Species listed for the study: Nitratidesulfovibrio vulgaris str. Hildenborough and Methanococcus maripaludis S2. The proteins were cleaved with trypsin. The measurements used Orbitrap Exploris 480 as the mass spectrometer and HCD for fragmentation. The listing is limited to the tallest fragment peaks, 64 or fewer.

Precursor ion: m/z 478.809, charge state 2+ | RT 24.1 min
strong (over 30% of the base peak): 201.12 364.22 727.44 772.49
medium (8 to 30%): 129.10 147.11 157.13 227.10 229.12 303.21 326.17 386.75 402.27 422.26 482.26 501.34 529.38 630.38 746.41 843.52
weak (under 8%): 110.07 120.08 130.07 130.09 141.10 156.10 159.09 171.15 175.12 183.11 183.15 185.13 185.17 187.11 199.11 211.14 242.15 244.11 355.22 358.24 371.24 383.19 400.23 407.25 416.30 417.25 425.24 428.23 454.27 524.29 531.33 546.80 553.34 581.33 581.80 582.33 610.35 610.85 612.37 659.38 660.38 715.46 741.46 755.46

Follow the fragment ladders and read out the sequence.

Precursor m/z 478.809 at 2+ works out to 955.603 Da neutral mass.

Here is the y series, read from the C-terminus and starting from water plus a proton (19.018):
y1 175.12: +156.10 = R
y ion 529.38: +354.26 = an unresolved gap
y ion 715.46: +186.08 = W
y ion 772.49: +57.03 = G
y ion 843.52: +71.03 = A
Last y ion to MH+: 113.09 = L/I

b series (read from the N-terminus; start 1.007, a proton):
b2 185.13: +184.12 = perhaps A + L/I (order unknown)
b3 242.15: +57.02 = G
b4 428.23: +186.08 = W

Sequence with mass gaps: LAGW(354.26 Da)R. Leu and Ile weigh the same, so both are written L.

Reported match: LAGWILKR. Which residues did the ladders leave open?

Gap 354.26 -> ILK (354.263)
Its calculated mass is 955.597 Da, and the precursor gives 955.603.

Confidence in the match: 99%
What each peak is: a2 at 157.13, imm(W) at 159.09, y1 at 175.12, b2 at 185.13, b3 at 242.15, y5^2+ at 358.24, y6^2+ at 386.75, a4 at 400.23, b4 at 428.23, y4 at 529.38, y5 at 715.46, y6-NH3 at 755.46, y6 at 772.49, y7 at 843.52
Apparently also in the isolation window: DIPEVVGVK (2+, m/z 478.28): y1 at 147.11, b2 at 229.12, b3 at 326.17, y4 at 402.27, y5 at 501.34, y6 at 630.38, y7 at 727.44